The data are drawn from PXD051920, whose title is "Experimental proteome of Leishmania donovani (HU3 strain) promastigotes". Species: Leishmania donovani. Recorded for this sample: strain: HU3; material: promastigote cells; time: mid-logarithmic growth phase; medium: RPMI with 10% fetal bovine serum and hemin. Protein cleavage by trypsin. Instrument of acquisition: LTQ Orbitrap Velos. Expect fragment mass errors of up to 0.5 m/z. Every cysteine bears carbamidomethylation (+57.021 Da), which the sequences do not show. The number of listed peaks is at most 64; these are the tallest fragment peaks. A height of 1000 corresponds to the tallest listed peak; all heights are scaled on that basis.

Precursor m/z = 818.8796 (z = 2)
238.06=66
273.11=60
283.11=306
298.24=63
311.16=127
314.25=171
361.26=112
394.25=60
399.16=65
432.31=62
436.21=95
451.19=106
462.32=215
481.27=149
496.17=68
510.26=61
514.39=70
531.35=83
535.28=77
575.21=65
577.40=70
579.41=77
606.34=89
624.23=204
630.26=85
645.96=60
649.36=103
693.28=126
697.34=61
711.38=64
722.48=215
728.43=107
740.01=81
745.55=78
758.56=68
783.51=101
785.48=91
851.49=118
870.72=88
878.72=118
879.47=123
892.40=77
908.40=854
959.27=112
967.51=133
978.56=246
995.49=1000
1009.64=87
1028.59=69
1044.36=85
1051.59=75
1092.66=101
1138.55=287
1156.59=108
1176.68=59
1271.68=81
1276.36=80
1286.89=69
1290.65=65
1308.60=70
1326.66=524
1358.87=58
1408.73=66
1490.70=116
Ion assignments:
361.26 → y3
462.32 → y4
722.48 → y6
851.49 → y7
908.40 → y8
995.49 → y9
1138.55 → y10
1326.66 → y12
745.55 → y13^2
311.16 → b2
1044.36 → b9
1490.70 → b13
978.56 → y9-17
1308.60 → y12-18
481.27 → b4-18
624.23 → b5-18
711.38 → b6-18
283.11 → a2
Proposed sequence: FYSTE(me)SGEEMTTLK, 90%
Mods: methylation on E5 | Calculated monoisotopic mass: 1635.7338 Da | Precursor mass error: +6.6 ppm | Explained intensity: 55% | Bond coverage: 11 of 13 | Neutral mass: 1635.745 Da | Order taken from the database: S3-T4, T12-L13